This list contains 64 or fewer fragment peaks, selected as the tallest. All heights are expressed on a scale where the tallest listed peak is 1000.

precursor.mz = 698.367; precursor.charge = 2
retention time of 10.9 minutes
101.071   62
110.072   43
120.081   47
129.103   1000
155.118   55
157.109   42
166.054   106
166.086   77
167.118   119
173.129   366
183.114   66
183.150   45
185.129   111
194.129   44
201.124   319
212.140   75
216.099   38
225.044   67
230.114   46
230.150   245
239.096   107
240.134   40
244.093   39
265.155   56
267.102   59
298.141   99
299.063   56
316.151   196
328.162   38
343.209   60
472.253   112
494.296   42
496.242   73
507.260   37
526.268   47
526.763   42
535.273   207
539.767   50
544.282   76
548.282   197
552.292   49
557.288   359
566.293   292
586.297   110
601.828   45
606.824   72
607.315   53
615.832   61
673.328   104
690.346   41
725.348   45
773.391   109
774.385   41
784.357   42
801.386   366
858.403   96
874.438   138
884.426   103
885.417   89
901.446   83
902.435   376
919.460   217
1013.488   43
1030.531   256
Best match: RSVENSQTKTVF
ID confidence: 0.99
PTMs: none; Theoretical neutral mass: 1394.7154 Da; Share of listed intensity explained: 42%; Source protein: Lipoprotein (NITMOv2_0584, A0A0K2G7W4); Precursor neutral mass: 1394.719 Da; Termini: one end was not made by the enzyme; Residues the ladder does not order: R1-V3
Peaks accounted for:
m/z 101.07: imm Q
m/z 120.08: imm F
m/z 166.09: y1
m/z 265.16: y2
m/z 298.14: int SVE-18
m/z 316.15: int SVE
m/z 328.16: b6-18(2+)
m/z 343.21: b3
m/z 472.25: b4
m/z 494.30: y4
m/z 507.26: b9-17(2+)
m/z 557.29: b10-18(2+)
m/z 566.29: b10(2+)
m/z 586.30: b5
m/z 606.82: b11-18(2+)
m/z 607.32: b11-17(2+)
m/z 615.83: b11(2+)
m/z 673.33: b6
m/z 773.39: a7
m/z 784.36: b7-17
m/z 801.39: b7
m/z 874.44: a8
m/z 884.43: b8-18
m/z 902.44: b8
m/z 1030.53: b9

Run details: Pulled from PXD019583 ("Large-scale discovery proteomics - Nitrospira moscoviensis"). In terms of species, the sample is from Nitrospira moscoviensis. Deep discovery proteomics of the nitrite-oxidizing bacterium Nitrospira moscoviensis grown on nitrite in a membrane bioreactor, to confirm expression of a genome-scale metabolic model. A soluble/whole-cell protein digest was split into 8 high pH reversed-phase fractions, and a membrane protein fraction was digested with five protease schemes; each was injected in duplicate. Recorded for this sample: strain: M-1; genome: NZ_CP011801.1; material: cells; medium: NOB mineral salts medium with nitrite; setting: membrane bioreactor, steady state; extract: membrane protein fraction (DDM solubilised). The digesting enzyme was chymotrypsin. Analysis was carried out on Q Exactive.